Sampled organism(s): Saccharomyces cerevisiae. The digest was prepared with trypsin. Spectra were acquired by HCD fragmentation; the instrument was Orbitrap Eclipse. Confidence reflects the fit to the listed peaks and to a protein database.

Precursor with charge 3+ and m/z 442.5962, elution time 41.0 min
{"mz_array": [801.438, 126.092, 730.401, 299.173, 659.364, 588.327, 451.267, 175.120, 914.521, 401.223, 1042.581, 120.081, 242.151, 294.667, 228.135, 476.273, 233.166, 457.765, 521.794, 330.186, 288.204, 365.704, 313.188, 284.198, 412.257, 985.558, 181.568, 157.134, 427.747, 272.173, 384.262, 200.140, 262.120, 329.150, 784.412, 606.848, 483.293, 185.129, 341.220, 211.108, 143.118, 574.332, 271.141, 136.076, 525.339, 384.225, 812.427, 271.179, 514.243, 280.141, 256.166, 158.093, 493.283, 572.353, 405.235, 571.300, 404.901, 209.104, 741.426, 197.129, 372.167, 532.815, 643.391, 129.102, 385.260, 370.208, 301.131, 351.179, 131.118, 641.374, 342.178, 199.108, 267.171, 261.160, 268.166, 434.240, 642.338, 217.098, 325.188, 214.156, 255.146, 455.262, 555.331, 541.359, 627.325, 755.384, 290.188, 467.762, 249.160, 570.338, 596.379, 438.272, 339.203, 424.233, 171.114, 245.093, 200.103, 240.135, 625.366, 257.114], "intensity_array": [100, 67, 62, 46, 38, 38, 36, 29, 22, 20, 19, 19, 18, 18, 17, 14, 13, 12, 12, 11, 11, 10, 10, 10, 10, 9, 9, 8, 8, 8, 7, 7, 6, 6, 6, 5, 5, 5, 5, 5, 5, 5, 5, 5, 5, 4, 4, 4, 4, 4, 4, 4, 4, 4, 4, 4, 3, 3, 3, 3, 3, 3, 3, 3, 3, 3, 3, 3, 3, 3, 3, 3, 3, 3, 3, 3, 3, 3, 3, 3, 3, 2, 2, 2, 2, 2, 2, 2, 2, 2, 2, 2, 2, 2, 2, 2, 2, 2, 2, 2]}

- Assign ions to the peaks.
  y1 at 175.120 | y2 at 288.204 | y3 at 451.267 | y4 at 588.327 | y4^2 at 294.667 | y5 at 659.364 | y5^2 at 330.186 | y6 at 730.401 | y6^2 at 365.704 | y7 at 801.438 | y7^2 at 401.223 | y8 at 914.521 | y8^2 at 457.765 | y9 at 985.558 | y9^2 at 493.283 | y10 at 1042.581 | y10^2 at 521.794 | y11^2 at 606.848 | y11^3 at 404.901 | b2 at 284.198 | b3 at 341.220 | b3^2 at 171.114 | b4 at 412.257 | b5 at 525.339 | b6 at 596.379 | y1-NH3 at 158.093 | y2-NH3 at 271.179 | y3-NH3 at 434.240 | y4-NH3 at 571.300 | y5-NH3 at 642.338 | y7-NH3 at 784.412 | b2-NH3 at 267.171 | a4 at 384.262 | int AI-CO at 157.134 | int AI at 185.129 | int K(+42.01)G-CO at 200.140 | int AH at 209.104 | int K(+42.01)G at 228.135 | int GAI at 242.151 | int AIA at 256.166 | int AAH at 280.141 | int K(+42.01)GA at 299.173 | int HY at 301.131 | int GAIA at 313.188 | int AAAH at 351.179 | int AHY at 372.167 | imm. K(ac)-NH3 at 126.092 | imm. Y at 136.076 | imm. K(ac) at 143.118 | y11^3 M+1 at 405.235

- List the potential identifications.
  IK(+42.01)GAIAAAHYIR
How sure: near certain, 99%
Other candidates: nothing close